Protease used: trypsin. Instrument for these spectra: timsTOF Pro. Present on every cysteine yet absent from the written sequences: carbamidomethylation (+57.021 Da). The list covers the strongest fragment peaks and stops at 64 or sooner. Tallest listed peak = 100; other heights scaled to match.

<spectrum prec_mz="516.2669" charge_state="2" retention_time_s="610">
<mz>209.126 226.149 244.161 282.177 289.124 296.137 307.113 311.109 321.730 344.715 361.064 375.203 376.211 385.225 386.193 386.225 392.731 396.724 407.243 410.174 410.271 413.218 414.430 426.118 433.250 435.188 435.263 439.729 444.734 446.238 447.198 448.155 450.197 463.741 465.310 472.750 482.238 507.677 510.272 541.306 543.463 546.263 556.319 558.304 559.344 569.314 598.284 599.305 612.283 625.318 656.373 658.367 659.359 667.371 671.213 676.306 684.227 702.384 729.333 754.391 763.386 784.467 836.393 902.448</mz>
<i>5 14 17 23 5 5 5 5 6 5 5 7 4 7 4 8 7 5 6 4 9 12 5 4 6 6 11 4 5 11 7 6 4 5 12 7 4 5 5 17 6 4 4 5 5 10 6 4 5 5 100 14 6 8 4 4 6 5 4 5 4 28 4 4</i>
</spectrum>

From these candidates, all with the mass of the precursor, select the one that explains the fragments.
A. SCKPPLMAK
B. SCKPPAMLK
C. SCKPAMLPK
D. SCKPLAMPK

Pick D, SCKPLAMPK. The b and y ion matches total 3 for A, 3 for B, 3 for C and 5 for D.

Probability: 99%
Fragment annotation:
| m/z | ion |
|---|---|
| 656.373 | y6 |
| 784.467 | y7 |
| 282.177 | int PLA |
| 244.161 | y2 |
| 413.218 | int PLAM |
| 446.238 | y4 |
| 410.271 | int KPLA |
| 375.203 | y3 |
| 472.750 | y8 2+ |
| 510.272 | int PLAMP |